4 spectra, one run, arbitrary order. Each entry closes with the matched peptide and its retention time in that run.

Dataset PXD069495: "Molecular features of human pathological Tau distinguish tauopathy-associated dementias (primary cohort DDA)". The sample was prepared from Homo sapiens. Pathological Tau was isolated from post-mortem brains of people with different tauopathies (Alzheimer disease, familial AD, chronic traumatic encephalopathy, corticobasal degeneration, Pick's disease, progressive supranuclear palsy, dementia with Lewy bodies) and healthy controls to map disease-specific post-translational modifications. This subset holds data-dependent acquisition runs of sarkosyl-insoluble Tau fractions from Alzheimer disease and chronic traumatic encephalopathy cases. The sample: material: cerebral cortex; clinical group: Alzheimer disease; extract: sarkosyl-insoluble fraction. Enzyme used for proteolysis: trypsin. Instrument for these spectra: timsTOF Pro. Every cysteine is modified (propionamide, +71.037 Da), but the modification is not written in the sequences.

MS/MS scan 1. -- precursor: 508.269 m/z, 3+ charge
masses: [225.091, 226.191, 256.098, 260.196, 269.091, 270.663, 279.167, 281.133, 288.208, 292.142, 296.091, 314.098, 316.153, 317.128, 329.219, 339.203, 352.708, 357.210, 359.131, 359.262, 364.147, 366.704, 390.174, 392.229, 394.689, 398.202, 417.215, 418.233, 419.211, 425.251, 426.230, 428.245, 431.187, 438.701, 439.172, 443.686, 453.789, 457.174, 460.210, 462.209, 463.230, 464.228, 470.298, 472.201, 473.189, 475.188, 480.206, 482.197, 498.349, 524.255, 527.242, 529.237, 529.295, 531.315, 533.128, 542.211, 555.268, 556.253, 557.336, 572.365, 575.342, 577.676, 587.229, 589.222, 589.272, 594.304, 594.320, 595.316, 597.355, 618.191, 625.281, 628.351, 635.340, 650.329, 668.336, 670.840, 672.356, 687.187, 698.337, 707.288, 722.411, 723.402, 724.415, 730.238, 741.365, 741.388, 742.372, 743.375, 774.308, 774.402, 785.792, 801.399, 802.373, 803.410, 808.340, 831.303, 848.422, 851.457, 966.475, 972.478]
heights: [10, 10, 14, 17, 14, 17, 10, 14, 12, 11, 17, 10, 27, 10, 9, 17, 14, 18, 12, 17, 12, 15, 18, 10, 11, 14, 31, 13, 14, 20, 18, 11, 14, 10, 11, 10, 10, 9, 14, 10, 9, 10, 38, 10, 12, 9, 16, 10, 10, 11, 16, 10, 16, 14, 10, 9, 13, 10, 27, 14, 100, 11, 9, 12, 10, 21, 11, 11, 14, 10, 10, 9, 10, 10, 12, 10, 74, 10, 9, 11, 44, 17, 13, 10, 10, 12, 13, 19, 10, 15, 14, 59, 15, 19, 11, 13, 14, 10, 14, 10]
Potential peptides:
* KLDISDEFSEVIK, near certain, 99%
Fragment annotation: 260.20 y2+, 279.17 b5++, 329.22 a3+, 339.20 b3-H2O+, 352.71 y6-H2O++, 357.21 b3+, 359.26 y3+, 364.15 EFS internal, 426.23 y7++, 470.30 b4+, 557.34 b5+, 575.34 y5+, 672.36 b6+, 722.41 y6+, 801.40 b7+, 851.46 y7+, 966.48 y8+
Elution time: 69.9 minutes

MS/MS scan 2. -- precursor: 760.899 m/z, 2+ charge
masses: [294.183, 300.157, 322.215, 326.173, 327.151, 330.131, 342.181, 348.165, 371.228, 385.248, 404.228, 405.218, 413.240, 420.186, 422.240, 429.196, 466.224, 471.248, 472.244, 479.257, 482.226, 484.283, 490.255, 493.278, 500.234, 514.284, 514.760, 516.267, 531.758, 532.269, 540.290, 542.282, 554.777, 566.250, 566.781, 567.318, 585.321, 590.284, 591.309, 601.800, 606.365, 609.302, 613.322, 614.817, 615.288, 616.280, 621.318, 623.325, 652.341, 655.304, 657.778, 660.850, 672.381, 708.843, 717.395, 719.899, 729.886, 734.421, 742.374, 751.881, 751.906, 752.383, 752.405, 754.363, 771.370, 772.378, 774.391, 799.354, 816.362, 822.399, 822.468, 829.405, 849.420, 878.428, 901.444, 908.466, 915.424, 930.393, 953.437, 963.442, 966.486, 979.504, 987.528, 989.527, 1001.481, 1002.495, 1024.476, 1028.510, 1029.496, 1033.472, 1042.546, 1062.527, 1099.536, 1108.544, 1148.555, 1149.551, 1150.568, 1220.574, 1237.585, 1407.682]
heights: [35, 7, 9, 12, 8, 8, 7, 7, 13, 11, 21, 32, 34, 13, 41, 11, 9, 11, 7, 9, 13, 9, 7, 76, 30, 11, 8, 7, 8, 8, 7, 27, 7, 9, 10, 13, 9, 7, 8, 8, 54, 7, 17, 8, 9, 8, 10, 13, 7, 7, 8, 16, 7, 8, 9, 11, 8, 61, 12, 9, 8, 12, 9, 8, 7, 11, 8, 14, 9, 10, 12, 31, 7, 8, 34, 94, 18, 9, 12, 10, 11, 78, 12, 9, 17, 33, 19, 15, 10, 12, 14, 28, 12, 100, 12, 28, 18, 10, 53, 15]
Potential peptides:
* LGLEEACQLAQFK, near certain, 99%
Fragment annotation: 294.18 y2+, 300.16 GLE internal, 330.13 EEA internal, 404.23 y3-H2O+, 405.22 y3-NH3+, 413.24 b4+, 422.24 y3+, 429.20 GLEE internal, 490.26 y8++, 493.28 y4+, 514.28 a5+, 542.28 b5+, 554.78 y9++, 585.32 a6+, 606.37 y5+, 613.32 b6+, 717.40 y6-NH3+, 734.42 y6+, 751.88 parent-H2O++, 752.38 parent-NH3++, 908.47 y7+, 915.42 b8+, 979.50 y8+, 1028.51 b9+, 1099.54 b10+, 1108.54 y9+, 1220.57 y10-NH3+, 1237.59 y10+, 1407.68 y12+
Elution time: 71.9 minutes

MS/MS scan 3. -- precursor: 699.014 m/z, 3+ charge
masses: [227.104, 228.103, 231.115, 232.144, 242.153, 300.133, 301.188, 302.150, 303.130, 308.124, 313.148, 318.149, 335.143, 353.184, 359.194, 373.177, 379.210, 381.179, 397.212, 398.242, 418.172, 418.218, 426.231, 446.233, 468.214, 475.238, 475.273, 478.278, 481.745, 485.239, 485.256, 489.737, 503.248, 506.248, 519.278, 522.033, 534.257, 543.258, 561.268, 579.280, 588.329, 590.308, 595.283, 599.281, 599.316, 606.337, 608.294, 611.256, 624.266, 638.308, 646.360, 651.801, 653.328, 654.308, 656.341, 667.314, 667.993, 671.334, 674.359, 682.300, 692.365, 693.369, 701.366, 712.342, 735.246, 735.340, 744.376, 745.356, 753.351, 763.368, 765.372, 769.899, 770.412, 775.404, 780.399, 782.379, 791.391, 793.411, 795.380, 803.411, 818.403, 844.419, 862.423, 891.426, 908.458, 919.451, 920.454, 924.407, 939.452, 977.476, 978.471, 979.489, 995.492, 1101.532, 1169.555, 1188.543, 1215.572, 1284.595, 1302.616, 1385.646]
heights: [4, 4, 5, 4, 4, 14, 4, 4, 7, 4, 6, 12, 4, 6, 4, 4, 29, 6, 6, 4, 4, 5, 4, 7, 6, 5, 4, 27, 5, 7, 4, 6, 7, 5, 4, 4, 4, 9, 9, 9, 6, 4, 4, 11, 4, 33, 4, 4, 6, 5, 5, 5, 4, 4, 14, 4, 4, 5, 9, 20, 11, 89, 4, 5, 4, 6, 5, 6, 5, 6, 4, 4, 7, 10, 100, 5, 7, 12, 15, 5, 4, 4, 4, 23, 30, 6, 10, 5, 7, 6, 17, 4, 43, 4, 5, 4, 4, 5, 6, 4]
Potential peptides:
* FTSVGSITSGYSQSSQVFGR, near certain, 99%
Fragment annotation: 231.12 b2-H2O+, 232.14 y2+, 303.13 SQS internal, 308.12 SGY internal, 318.15 b3-H2O+, 359.19 GSIT internal, 379.21 y3+, 478.28 y4+, 489.74 y9-NH3++, 561.27 b6-H2O+, 579.28 b6+, 599.28 y11-H2O++, 606.34 y5+, 608.29 y11++, 651.80 y12++, 674.36 b7-H2O+, 692.37 b7+, 693.37 y6+, 763.37 y7-NH3+, 775.40 b8-H2O+, 780.40 y7+, 793.41 b8+, 862.42 b9-H2O+, 891.43 y8-NH3+, 908.46 y8+, 919.45 b10-H2O+, 977.48 y9-H2O+, 978.47 y9-NH3+, 995.49 y9+, 1169.56 b12-H2O+, 1215.57 y11+, 1284.60 y12-H2O+, 1302.62 y12+, 1385.65 b14-NH3+
Elution time: 65.8 minutes

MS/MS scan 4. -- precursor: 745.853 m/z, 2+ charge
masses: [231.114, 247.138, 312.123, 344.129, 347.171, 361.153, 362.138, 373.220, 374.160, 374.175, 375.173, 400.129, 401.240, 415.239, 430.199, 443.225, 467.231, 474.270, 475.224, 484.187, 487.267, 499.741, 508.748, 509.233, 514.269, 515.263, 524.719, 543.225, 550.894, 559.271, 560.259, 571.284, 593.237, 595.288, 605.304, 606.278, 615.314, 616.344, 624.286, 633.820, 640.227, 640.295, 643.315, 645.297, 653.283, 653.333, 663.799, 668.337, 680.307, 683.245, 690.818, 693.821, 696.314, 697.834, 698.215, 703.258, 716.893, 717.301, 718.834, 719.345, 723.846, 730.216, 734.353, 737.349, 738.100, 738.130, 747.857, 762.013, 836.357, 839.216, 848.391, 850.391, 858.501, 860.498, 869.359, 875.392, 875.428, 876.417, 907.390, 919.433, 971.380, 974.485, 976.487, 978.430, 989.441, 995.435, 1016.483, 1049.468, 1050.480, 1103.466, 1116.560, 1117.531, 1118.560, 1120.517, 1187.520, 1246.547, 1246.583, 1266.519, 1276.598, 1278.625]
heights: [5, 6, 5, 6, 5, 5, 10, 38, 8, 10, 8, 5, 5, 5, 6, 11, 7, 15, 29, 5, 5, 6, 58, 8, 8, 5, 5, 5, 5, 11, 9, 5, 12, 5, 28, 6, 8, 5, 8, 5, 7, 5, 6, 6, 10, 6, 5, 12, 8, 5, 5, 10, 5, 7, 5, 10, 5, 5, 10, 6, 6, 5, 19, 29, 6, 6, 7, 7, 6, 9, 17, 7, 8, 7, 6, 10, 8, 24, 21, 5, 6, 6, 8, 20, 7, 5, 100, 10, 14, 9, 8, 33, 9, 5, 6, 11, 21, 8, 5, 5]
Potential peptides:
* LMETPANEMTPTR, near certain, 99%
Fragment annotation: 344.13 MET-H2O internal, 362.14 MET internal, 373.22 y3+, 374.18 b3+, 474.27 y4+, 475.22 b4+, 499.74 y9-H2O++, 508.75 y9++, 543.23 PANEM internal, 559.27 y10++, 605.30 y5+, 643.32 b6+, 680.31 y12-H2O++, 734.35 y6+, 737.35 parent-NH3++, 848.39 y7+, 919.43 y8+, 1016.48 y9+, 1117.53 y10+, 1246.58 y11+
Elution time: 41.7 minutes